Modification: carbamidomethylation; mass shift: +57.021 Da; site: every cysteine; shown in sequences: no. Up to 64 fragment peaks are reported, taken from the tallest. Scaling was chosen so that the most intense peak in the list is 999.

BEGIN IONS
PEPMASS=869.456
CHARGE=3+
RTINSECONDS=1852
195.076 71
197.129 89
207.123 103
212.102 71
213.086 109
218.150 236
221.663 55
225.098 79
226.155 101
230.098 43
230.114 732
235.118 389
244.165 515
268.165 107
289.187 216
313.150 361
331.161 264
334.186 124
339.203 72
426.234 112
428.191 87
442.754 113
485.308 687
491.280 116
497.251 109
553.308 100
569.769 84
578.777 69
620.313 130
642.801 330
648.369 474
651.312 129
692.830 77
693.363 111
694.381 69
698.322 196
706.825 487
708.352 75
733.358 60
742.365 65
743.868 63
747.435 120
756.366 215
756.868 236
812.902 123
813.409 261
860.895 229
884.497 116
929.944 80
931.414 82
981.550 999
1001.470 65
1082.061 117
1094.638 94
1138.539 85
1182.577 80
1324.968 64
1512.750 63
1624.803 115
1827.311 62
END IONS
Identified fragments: 218.150 -> y2 +AK, 289.187 -> y3 +A, 485.308 -> y5 +PV, 648.369 -> y6 +Y, 747.435 -> y7 +V, 884.497 -> y8 +H, 442.754 -> y8^2+, 981.550 -> y9 +P, 491.280 -> y9^2+, 1094.638 -> y10 +I, 230.114 -> b2 +TQ, 331.161 -> b3 +T, 578.777 -> b10^2+, 642.801 -> b11^2+ +Q, 706.825 -> b12^2+ +Q, 756.366 -> b13^2+ +V, 1624.803 -> b14 +I, 812.902 -> b14^2+, 212.102 -> b2-H2O, 213.086 -> b2-NH3, 313.150 -> b3-H2O, 426.234 -> b4-H2O, 651.312 -> b6-NH3, 1001.470 -> b9-H2O, 1138.539 -> b10-H2O, 569.769 -> b10-H2O^2+, 698.322 -> b12-NH3^2+, 197.129 -> int(PV), 207.123 -> int(PH-CO), 225.098 -> int(HS), 235.118 -> int(PH), 268.165 -> int(PVA), 334.186 -> int(PHV), 339.203 -> int(PVAA), 497.251 -> int(PHVY), 756.868 -> b13^2+ isotope, 813.409 -> b14^2+ isotope
Best hit: TQTIHSTYSHQQVIPHVYPVAAK with an M+1 precursor
Confidence in the match: fairly high, 90%
Competing matches: -
PTMs: none
Theoretical neutral mass: 2604.3449 Da
Explained intensity: 78%
Backbone bonds with an ion: 13 of 22
Protein: Latent-transforming growth factor beta-binding protein 1 (LTBP1, Q14766)
Location: 531-553
Taxon: Homo sapiens
Precursor neutral mass: 2605.346 Da (M+1 peak)
Order not shown by the fragments: T1-Q2, I4-H10, P19-V20, A22-K23

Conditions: In terms of species, the sample is from Homo sapiens. Conditions of this sample: clinical group: rheumatoid arthritis; material: CD56+ NK cells; method: LC-MS/MS Q Exactive. Digestion was done with trypsin. Acquired with HCD fragmentation.